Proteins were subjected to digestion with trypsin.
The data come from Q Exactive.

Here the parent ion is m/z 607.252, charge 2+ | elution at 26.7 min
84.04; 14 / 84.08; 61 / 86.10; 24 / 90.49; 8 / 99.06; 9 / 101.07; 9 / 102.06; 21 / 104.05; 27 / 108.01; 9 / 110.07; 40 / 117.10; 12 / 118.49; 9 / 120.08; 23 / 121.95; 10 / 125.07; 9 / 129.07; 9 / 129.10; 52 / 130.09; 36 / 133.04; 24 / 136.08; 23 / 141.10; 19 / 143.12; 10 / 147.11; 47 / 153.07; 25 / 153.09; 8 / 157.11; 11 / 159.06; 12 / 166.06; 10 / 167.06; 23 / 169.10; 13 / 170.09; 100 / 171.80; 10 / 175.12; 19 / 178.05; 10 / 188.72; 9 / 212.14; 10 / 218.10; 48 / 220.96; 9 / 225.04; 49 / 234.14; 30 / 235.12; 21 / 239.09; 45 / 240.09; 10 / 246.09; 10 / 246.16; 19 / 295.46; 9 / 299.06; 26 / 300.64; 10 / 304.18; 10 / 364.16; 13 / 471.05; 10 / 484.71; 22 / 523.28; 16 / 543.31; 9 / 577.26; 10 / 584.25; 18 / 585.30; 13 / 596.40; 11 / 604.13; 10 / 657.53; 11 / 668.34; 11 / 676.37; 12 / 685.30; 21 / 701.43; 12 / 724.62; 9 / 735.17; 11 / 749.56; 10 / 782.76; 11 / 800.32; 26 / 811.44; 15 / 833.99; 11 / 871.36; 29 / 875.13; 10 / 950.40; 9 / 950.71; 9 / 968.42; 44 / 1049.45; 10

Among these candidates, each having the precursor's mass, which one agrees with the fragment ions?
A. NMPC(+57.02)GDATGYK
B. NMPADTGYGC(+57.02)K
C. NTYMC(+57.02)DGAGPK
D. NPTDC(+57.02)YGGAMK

The answer is B. Tally of matched b and y ions: 5 for A, 9 for B, 1 for C and 1 for D.

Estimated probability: 99%
Peak annotations: 84.08 -> imm(K-NH3); 104.05 -> imm(M); 129.10 -> y(1)-H2O+; 130.09 -> y(1)-NH3+; 133.04 -> imm(C(cam)); 136.08 -> imm(Y); 147.11 -> y(1)+; 218.10 -> a(2)+; 246.09 -> b(2)+; 364.16 -> y(3)+; 484.71 -> y(9)++; 584.25 -> y(5)+; 685.30 -> y(6)+; 800.32 -> y(7)+; 871.36 -> y(8)+; 950.40 -> y(9)-H2O+; 968.42 -> y(9)+